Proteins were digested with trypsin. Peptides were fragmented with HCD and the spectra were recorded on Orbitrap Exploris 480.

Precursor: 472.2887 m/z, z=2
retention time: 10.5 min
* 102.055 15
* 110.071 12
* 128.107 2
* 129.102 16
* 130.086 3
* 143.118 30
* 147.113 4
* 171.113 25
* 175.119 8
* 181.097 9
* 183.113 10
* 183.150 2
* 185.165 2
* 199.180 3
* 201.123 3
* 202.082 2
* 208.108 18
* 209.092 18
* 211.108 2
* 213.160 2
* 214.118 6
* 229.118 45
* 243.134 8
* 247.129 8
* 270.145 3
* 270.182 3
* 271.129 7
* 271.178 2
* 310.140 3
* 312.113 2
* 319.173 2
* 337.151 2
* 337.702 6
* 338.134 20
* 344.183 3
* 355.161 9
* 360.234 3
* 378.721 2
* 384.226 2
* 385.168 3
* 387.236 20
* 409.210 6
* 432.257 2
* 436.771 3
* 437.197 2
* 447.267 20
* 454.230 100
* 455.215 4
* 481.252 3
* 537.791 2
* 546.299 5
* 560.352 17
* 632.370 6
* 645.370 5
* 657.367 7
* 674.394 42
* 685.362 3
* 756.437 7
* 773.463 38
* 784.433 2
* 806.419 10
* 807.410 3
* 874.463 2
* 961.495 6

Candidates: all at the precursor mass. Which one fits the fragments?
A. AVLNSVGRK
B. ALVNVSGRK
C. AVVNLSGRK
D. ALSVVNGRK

Option C. b and y ions matched: 6 for A, 4 for B, 12 for C and 3 for D.

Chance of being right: 0.99
Fragment matches: y1-18 129.102 | y1-17 130.086 | a2 143.118 | y1 147.113 | b2 171.113 | b3 270.182 | y6(2+) 337.702 | y3 360.234 | y7-17(2+) 378.721 | b4 384.226 | y7(2+) 387.236 | y8(2+) 436.771 | y4 447.267 | y5 560.352 | y6-17 657.367 | y6 674.394 | y7-17 756.437 | y7 773.463